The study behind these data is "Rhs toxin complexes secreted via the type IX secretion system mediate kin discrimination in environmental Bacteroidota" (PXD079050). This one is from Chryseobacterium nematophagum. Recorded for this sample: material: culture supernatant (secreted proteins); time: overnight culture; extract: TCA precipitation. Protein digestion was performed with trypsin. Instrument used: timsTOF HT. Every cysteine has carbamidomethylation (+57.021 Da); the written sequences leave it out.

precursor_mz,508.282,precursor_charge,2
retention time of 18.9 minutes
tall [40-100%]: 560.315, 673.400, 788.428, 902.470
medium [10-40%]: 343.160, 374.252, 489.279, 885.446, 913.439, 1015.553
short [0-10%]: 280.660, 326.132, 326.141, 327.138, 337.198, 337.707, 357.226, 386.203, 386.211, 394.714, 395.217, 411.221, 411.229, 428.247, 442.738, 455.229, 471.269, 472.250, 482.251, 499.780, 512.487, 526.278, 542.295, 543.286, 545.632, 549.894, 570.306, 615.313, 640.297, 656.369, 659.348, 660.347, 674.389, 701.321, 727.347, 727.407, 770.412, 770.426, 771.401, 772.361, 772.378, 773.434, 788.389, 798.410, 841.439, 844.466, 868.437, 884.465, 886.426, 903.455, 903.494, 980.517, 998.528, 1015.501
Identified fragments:
374.25 → y3
489.28 → y4
560.32 → y5
280.66 → y5²⁺
673.40 → y6
337.20 → y6²⁺
788.43 → y7
394.71 → y7²⁺
902.47 → y8
343.16 → b3
770.41 → b7
841.44 → b8
357.23 → y3-NH3
471.27 → y4-H2O
472.25 → y4-NH3
542.30 → y5-H2O
543.29 → y5-NH3
656.37 → y6-NH3
771.40 → y7-NH3
386.20 → y7-NH3²⁺
884.47 → y8-H2O
885.45 → y8-NH3
442.74 → y8-H2O²⁺
326.13 → b3-NH3
1015.55 → p
428.25 → int(LADK)
Candidate sequences: {"INDLADKAR": 0.99}
Modifications: none; Molecular formula: C42H74N14O15; Share of listed intensity explained: 80%; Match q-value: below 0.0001; Protein match: Uncharacterized protein (D1631_10215, A0A3M7TH35); Location: 31-39; Observed mass: 1014.549 Da; Order not fixed by the main ion series: none